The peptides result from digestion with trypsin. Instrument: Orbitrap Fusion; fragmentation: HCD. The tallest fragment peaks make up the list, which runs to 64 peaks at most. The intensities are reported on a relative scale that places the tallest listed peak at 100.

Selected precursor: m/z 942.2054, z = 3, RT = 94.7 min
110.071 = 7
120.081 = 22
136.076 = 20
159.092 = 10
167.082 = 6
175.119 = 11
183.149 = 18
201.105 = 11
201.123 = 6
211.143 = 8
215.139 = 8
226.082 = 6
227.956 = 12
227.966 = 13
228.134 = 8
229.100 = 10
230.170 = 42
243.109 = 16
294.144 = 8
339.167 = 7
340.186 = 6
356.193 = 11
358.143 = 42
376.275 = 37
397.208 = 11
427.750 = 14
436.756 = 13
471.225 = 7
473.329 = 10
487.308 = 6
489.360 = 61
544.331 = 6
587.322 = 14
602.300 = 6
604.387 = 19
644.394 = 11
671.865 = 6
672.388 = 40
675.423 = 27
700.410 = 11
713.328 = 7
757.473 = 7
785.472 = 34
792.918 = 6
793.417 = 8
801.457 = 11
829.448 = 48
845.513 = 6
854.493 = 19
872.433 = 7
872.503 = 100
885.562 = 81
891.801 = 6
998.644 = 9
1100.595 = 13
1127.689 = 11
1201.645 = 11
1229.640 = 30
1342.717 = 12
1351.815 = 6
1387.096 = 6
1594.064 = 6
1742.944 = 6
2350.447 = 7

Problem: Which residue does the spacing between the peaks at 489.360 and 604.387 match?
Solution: Peak-to-peak difference 115.027; matches aspartate (D), residue mass 115.027.

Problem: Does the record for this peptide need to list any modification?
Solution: Yes, it carries a TMT 6/10/11-plex tag on the N-terminus and a TMT 6/10/11-plex tag on K22.

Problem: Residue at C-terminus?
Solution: Residue: lysine (K).

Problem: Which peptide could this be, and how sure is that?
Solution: (+229.16)-SLGGQLSPMEINQLELPIADLK(+229.16) 99%

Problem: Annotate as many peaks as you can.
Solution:
376.275	y1
489.360	y2
604.387	y3
675.423	y4
885.562	y6
998.644	y7
1127.689	y8
487.308	b3
544.331	b4
672.388	b5
785.472	b6
872.503	b7
1100.595	b9
1229.640	b10
1342.717	b11
1351.815	y10-NH3
854.493	b7-H2O
644.394	a5
757.473	a6
1201.645	a10
183.149	internal LP-CO
201.105	internal PM-CO
201.123	internal LS
211.143	internal LP
228.134	internal IN
229.100	internal PM
243.109	internal NQ
340.186	internal ELP
356.193	internal INQ
358.143	internal PME
397.208	internal PIAD
471.225	internal PMEI
713.328	internal PMEINQ
230.170	tag ion